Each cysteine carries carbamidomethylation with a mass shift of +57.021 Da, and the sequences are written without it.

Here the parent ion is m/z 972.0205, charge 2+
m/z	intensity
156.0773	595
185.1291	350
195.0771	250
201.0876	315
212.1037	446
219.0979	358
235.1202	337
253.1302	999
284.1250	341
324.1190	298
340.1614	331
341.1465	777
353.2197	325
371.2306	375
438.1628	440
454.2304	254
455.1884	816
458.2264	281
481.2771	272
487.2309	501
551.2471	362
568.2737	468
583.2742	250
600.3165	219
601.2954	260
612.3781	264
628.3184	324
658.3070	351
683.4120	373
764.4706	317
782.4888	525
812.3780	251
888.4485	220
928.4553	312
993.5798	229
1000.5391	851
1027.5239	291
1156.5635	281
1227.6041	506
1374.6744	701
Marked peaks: y2 219.10; b2 185.13; b4 371.23; b6 612.38; b7 683.41; b8 782.49; y2-18 201.09; b4-18 353.22; b8-18 764.47; b11-18 993.58
ID: IASVLQAVGATLDAEATLAE
Reliability: 0.90
Mods: none
Formula: C84H143N21O31
Intensity explained: 21%
Source protein: Alkyl hydroperoxide reductase AhpD (ahpD2, A0ABY3Z023)
Taxon: Streptomyces rimosus
Order not shown by the fragments: I1-A2, S3-V4, L5-Q6, G9-L18, A19-E20

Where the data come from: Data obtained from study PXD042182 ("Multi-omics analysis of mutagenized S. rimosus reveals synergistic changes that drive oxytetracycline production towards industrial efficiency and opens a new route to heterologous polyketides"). Taxon: Streptomyces rimosus subsp. rimosus. Conditions of this sample: material: cells. The protease used was trypsin. Measurements were performed with Q Exactive HF as the instrument. Charge deconvolution was applied to those fragments whose charge was readable.